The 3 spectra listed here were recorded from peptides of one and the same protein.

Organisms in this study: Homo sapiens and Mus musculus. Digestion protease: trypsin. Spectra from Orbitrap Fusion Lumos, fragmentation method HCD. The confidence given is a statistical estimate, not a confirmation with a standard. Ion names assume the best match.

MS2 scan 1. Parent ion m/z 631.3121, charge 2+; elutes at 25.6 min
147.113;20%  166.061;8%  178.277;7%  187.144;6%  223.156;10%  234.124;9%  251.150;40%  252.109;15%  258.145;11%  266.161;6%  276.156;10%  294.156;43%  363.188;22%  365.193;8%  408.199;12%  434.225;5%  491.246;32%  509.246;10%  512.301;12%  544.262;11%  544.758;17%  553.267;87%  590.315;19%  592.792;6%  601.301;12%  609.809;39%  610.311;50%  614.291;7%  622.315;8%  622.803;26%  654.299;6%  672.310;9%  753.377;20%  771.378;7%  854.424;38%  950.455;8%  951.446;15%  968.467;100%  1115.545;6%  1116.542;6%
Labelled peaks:
ion	m/z
y1	147.113
HN internal	252.109
y2-H2O	258.145
a2	266.161
y2	276.156
b2	294.156
y3	363.188
b3	408.199
y4	434.225
y5	491.246
b4	509.246
y10-H2O++	544.262
y10-NH3++	544.758
y10++	553.267
y6	590.315
parent-NH3++	622.803
b5-H2O	654.299
b5	672.310
y7	753.377
b6	771.378
y8	854.424
y9-H2O	950.455
y9-NH3	951.446
y9	968.467
Top candidate: [Carbamyl]-LHNTYVGASEK
Confidence in the match: 90%

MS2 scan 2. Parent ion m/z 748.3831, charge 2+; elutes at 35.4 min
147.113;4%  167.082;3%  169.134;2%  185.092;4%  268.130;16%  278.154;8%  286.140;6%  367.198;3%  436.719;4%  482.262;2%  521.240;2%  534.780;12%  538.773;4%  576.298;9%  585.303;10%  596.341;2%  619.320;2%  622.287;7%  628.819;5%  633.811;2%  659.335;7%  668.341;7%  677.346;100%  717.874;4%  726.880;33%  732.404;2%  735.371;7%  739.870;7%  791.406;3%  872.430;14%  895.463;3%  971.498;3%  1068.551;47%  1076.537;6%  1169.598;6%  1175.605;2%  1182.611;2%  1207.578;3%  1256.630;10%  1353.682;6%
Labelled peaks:
ion	m/z
y1	147.113
PS-H2O internal	167.082
PS internal	185.092
PST-H2O internal	268.130
y2	278.154
PST internal	286.140
y7++	436.719
PSTPV internal	482.262
y4	521.240
y9++	534.780
y10-H2O++	576.298
y10++	585.303
PSTPVH internal	619.320
y5	622.287
y11++	628.819
y12-H2O++	668.341
y12++	677.346
y6	735.371
parent-NH3++	739.870
y7	872.430
y8	971.498
y9	1068.551
y10	1169.598
y11	1256.630
y12	1353.682
Top candidate: [Carbamyl]-VPSTPVHLTNEMK
Confidence in the match: 90%

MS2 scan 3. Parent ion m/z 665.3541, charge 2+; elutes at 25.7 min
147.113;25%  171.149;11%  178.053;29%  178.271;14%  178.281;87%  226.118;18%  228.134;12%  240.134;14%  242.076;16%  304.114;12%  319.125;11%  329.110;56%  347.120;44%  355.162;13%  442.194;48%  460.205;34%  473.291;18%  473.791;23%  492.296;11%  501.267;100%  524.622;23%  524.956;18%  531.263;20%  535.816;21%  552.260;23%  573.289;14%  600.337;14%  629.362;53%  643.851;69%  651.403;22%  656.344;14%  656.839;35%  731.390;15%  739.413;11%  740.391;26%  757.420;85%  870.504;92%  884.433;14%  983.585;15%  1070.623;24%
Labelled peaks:
ion	m/z
y1	147.113
PQ internal	226.118
b2-H2O	242.076
a3	319.125
b3-H2O	329.110
b3	347.120
PQE internal	355.162
b4-H2O	442.194
b4	460.205
y8++	492.296
y4	501.267
y9++	535.816
b5	573.289
y10++	600.337
y5	629.362
parent-H2O++	656.344
parent-NH3++	656.839
y6-H2O	739.413
y6-NH3	740.391
y6	757.420
y7	870.504
y8	983.585
y9	1070.623
Top candidate: [Carbamyl]-SESLIQKPQEK
Confidence in the match: 90%

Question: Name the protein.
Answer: Tyrosine-protein phosphatase non-receptor type 13 (PTPN13, Q12923, Homo sapiens).